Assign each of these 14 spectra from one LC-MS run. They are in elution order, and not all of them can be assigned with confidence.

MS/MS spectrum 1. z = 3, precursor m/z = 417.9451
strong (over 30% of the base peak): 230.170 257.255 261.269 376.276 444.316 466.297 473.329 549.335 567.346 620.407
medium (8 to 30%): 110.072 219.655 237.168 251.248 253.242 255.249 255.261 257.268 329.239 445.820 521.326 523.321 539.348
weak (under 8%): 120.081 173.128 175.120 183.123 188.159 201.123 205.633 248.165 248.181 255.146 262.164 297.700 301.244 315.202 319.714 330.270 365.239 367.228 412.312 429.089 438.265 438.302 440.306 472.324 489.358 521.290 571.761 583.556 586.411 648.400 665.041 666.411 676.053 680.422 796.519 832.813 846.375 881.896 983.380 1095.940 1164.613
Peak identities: y1 = 376.276, y2 = 473.329, y2^2 = 237.168, y3 = 586.411, b1 = 329.239, b2 = 466.297, b3 = 567.346, b4 = 666.411, b3-H2O = 549.335, b4-H2O = 648.400, a1 = 301.244, a2 = 438.302, a3 = 539.348, TV-CO internal = 173.128, TV internal = 201.123, Imm-H = 110.072, cleaved tag = 230.170
Interpretation: (+229.16)-VHTVIPK(+229.16) (85%)

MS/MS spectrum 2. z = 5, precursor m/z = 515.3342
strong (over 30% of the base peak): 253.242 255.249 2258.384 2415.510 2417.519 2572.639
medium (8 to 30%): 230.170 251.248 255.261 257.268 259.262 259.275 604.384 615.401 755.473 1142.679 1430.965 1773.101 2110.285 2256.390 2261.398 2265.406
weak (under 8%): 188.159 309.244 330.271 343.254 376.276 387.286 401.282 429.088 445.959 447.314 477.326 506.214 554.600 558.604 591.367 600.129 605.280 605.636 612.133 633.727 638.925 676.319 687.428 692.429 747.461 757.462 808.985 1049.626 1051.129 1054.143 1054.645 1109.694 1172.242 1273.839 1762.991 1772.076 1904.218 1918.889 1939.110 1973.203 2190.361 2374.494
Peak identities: y1 = 376.276, y2 = 447.314, y4 = 615.401, y7 = 1430.965, y10 = 1772.076, y10^3 = 591.367, b1 = 343.254, b3^2 = 401.282, b6 = 1142.679, precursor = 2572.639, cleaved tag = 230.170
Interpretation: (+229.16)-LTK(+229.16)PEDTK(+229.16)K(+229.16)PAAK(+229.16) (85%)

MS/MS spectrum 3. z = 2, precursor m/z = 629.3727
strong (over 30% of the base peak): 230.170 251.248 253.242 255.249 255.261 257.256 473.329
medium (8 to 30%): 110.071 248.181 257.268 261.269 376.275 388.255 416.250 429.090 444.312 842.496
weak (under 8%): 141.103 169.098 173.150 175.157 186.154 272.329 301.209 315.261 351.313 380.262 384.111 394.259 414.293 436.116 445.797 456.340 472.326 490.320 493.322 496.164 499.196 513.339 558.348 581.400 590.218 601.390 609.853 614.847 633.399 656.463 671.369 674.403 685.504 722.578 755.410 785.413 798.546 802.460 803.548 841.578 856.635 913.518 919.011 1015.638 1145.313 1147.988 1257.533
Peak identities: y1 = 376.275, y2 = 473.329, y4 = 674.403, y6 = 842.496, b1 = 416.250, b4 = 671.369, b5 = 785.413, a1 = 388.255, cleaved tag = 230.170
Interpretation: (+229.16)-WPASNPK(+229.16) (70%)

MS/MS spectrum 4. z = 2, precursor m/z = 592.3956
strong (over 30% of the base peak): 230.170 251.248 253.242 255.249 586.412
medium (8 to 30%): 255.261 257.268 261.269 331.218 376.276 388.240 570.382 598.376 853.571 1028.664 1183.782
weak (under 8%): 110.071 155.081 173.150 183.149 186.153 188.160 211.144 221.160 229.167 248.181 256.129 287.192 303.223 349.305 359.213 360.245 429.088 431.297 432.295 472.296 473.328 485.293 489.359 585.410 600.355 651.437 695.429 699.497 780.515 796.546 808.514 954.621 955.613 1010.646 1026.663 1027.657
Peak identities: y1 = 376.276, y2 = 489.359, y3 = 586.412, y4 = 699.497, y5 = 796.546, y6 = 853.571, b1 = 331.218, b2 = 388.240, b3 = 485.293, b4 = 598.376, b5 = 695.429, b6 = 808.514, a1 = 303.223, a2 = 360.245, a4 = 570.382, a6 = 780.515, precursor = 1183.782, cleaved tag = 230.170
Interpretation: (+229.16)-TGPLPIK(+229.16) (95%)

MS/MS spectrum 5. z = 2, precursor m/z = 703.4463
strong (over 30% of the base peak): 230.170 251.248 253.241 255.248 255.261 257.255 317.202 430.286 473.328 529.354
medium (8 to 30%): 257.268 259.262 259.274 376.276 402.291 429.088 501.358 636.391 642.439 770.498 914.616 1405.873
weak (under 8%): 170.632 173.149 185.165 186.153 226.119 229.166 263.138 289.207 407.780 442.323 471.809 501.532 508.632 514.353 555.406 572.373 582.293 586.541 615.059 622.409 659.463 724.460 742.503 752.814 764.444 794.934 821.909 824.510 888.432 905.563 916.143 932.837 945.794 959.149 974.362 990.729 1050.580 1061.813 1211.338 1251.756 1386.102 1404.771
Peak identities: y1 = 376.276, y2 = 473.328, y3 = 636.391, y4 = 764.444, b1 = 317.202, b2 = 430.286, b3 = 529.354, b4 = 642.439, b5 = 770.498, a1 = 289.207, a2 = 402.291, a3 = 501.358, a5 = 742.503, precursor = 1405.873, cleaved tag = 230.170
Interpretation: (+229.16)-SLVLQYPK(+229.16) (95%)

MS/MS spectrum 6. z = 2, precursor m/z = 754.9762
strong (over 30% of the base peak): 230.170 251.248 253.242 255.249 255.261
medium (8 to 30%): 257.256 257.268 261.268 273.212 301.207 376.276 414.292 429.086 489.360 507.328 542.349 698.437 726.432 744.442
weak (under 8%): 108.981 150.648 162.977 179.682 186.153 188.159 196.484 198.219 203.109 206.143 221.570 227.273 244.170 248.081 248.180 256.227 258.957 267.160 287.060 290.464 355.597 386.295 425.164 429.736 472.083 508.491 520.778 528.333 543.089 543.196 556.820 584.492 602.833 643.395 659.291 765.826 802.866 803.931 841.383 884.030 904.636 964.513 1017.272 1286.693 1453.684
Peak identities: y1 = 376.276, y2 = 489.360, b1 = 301.207, b2 = 414.292, b3 = 542.349, b4 = 643.395, b5 = 744.442, b5-H2O = 726.432, a1 = 273.212, a2 = 386.295, cleaved tag = 230.170
Interpretation: (+229.16)-ALQTTLYLK(+229.16) (90%)

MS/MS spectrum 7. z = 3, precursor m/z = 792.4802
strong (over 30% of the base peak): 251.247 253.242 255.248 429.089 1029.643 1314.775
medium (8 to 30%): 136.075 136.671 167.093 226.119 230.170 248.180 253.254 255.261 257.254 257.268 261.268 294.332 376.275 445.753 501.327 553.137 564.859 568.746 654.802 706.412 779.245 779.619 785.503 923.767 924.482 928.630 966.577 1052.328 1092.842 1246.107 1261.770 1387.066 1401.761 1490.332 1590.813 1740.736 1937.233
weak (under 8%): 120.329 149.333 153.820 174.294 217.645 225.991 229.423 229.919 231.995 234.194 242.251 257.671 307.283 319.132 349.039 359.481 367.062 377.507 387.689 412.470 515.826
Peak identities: y1 = 376.275, y5 = 785.503, b6 = 1029.643, b7^2 = 564.859, b9 = 1314.775, Imm-Y = 136.075, cleaved tag = 230.170
Interpretation: (+229.16)-K(+229.16)LSGGQVADYIPQLAK(+229.16) (65%)

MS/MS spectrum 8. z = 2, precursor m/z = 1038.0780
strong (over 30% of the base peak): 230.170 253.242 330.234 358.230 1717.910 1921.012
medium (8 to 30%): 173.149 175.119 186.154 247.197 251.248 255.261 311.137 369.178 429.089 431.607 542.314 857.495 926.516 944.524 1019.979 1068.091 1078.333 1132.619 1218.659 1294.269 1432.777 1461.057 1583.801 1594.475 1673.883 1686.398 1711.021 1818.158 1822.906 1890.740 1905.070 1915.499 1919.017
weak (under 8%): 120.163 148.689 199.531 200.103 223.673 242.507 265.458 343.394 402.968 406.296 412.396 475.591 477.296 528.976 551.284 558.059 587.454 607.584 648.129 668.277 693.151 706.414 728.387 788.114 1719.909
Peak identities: y1 = 175.119, y11 = 1218.659, y13 = 1432.777, y16 = 1717.910, b1 = 358.230, b3 = 542.314, b6 = 857.495, b7 = 944.524, b7-H2O = 926.516, a1 = 330.234, cleaved tag = 230.170
Interpretation: (+229.16)-QPSTTLSVQQAAIQAFR (75%)

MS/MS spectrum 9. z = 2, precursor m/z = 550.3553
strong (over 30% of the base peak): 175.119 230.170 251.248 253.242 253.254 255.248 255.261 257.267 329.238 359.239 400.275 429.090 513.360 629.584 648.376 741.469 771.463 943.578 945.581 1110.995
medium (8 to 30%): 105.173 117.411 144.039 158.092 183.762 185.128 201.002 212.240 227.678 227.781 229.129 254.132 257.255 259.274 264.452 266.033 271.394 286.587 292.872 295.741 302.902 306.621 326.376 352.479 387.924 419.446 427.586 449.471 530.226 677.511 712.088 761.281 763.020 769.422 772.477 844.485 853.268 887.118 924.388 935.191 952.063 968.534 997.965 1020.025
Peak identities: y1 = 175.119, y3 = 359.239, b1 = 329.238, b2 = 400.275, b3 = 513.360, b5 = 741.469, y1-NH3 = 158.092, y2-NH3 = 229.129, cleaved tag = 230.170
Interpretation: (+229.16)-VALLDLAR (45%)

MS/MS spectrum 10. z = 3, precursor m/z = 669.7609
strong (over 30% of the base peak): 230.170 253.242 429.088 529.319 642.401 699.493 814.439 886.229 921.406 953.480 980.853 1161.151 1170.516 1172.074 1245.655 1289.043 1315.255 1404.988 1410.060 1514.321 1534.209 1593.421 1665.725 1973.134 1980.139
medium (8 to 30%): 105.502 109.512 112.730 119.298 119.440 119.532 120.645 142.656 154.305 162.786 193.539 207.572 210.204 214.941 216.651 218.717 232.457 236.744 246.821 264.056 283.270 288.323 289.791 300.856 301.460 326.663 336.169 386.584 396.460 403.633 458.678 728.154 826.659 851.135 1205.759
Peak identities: y4 = 699.493, b3 = 529.319, b4 = 642.401, cleaved tag = 230.170
Interpretation: (+229.16)-ELGLPVGTAAIGPLIK(+229.16) (40%)

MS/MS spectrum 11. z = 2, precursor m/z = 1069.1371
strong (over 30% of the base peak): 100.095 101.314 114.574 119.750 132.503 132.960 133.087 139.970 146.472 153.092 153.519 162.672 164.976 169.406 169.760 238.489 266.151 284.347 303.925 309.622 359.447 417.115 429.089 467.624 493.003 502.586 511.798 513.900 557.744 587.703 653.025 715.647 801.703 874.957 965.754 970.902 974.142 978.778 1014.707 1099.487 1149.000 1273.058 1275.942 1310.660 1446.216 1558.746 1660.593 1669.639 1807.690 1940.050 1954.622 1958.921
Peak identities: nothing assigned
Interpretation: no peptide assigned

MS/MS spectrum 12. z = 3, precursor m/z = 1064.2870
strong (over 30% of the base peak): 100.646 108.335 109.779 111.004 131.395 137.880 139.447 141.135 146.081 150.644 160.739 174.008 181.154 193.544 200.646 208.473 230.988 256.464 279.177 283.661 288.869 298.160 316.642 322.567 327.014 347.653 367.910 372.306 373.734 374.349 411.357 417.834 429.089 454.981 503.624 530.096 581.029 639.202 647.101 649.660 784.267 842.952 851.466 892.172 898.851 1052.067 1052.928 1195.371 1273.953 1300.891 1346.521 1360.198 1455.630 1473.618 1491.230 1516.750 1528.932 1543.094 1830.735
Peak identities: y5^2 = 373.734, b3^2 = 283.661
Interpretation: (+229.16)-HQAQIDHYLALVNNQIK(+229.16)DVVGK(+229.16) (50%); else (+229.16)-VRAAWRPYVAYLVGVLGILLARYADR (15%)
More than one peptide fits the precursor and some of the fragments.

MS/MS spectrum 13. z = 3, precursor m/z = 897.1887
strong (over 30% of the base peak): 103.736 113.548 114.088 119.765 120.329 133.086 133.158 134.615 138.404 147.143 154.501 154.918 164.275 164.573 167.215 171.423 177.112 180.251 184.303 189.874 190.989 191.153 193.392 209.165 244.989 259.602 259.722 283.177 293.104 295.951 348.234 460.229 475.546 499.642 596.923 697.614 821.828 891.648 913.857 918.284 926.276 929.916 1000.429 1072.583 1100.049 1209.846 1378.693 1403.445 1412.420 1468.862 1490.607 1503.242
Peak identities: nothing assigned
Interpretation: no peptide assigned

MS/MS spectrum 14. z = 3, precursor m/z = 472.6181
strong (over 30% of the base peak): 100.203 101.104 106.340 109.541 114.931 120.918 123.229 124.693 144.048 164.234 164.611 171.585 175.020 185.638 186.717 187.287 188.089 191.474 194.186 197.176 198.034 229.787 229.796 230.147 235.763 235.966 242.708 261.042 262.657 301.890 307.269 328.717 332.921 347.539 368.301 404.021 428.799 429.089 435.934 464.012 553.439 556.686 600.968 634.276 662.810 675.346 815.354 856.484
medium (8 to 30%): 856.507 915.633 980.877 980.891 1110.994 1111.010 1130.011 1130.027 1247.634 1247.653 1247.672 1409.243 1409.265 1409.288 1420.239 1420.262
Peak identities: nothing assigned
Interpretation: no reliable match

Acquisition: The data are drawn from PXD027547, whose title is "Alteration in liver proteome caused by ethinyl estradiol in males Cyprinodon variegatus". The sample was sourced from Cyprinodon variegatus. Sample conditions: run type: fraction series; material: liver; sex: male; TMT mix: 5 ethinyl estradiol 100 ng/L pools and 5 solvent control (DMSO) pools; time: 7 days exposure. The protease used was trypsin. The data come from LTQ Orbitrap Elite.